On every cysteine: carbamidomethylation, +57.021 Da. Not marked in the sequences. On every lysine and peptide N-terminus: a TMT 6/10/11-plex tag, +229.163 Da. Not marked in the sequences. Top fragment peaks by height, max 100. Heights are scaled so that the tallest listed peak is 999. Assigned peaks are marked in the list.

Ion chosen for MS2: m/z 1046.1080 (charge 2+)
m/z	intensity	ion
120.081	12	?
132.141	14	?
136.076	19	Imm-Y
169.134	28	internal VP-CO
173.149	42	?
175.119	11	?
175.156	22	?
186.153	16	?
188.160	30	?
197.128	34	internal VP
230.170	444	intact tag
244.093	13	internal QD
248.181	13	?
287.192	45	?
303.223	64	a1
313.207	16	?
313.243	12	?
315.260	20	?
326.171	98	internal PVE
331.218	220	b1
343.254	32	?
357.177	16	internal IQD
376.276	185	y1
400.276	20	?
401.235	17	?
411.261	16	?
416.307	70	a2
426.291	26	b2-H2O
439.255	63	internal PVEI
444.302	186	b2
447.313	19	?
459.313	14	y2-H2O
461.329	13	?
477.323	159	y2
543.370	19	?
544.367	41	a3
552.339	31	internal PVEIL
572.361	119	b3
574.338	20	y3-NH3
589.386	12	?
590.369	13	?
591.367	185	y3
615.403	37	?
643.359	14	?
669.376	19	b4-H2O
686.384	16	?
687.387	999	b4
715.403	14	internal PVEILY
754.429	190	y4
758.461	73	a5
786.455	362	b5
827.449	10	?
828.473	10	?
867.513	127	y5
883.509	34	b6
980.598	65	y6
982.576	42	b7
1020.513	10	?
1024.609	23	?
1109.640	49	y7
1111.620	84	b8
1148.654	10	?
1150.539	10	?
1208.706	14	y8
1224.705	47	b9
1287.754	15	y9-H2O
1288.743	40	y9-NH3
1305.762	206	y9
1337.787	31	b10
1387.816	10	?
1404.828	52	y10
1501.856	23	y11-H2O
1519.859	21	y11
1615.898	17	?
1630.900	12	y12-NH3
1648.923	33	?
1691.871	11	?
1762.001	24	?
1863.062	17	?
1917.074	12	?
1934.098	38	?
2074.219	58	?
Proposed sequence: TIQDVPVEILYNTK - 0.99
Mods: only the fixed ones
Chemical formula: C90[13C]8H161N19[15N]2O28
Monoisotopic mass: 2090.2029 Da
Order taken from the database: none

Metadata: Source organism: Staphylococcus aureus. Conditions of this sample: tmt mix: ticagrelor doses and temperatures (2D thermal proteome profiling). The digesting enzyme was trypsin. Instrument: Q Exactive.